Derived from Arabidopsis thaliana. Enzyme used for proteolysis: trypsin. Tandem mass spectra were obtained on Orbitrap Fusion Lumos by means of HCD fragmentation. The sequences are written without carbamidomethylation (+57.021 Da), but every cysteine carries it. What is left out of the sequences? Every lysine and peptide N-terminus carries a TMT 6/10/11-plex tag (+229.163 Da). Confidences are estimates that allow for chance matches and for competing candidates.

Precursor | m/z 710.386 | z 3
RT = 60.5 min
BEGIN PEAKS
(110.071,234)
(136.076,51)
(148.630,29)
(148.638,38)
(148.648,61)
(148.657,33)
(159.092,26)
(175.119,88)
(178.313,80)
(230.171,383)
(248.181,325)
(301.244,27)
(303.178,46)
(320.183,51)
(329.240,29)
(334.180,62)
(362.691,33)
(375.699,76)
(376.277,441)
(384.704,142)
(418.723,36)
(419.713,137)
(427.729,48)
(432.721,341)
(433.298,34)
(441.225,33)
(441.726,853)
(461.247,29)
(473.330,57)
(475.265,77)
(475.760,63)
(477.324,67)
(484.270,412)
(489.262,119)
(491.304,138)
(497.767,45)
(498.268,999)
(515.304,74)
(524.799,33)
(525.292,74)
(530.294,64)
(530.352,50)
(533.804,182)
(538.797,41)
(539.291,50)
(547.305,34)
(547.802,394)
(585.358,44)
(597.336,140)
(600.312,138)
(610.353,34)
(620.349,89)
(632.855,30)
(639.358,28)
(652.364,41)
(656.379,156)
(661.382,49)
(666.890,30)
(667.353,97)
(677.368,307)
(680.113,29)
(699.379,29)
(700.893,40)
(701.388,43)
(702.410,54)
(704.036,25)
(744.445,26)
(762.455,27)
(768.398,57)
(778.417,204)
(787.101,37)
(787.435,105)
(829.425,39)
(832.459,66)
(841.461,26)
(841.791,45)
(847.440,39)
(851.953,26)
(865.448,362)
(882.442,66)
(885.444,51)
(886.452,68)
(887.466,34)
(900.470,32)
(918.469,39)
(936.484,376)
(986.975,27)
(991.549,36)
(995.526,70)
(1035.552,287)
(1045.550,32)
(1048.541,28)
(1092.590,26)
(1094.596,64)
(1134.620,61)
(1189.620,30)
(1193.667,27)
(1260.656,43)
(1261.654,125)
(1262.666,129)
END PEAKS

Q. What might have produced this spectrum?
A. WNHTNLVVASTGEDK
Probability correct: 99%
Could also be: none

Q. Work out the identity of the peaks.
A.
  498.268 b6++
  441.726 b5++
  376.277 y1
  547.802 b7++
  230.171 intact tag
  936.484 y7
  865.448 y6
  432.721 b5-H2O++
  677.368 y4
  1035.552 y8
  110.071 immonium H
  778.417 y5
  384.704 b4++
  597.336 b8++
  491.304 y2
  489.262 b6-H2O++
  667.353 b3
  620.349 y3
  375.699 b4-H2O++
  995.526 b6
  882.442 b5
  530.294 b2
  1094.596 b7
  334.180 b3++
  1134.620 y9
  768.398 b4
  539.291 b7-NH3++
  538.797 b7-H2O++
  847.440 y6-H2O
  918.469 y7-H2O
  632.855 b9++
  639.358 a3
  1193.667 b8
  159.092 immonium W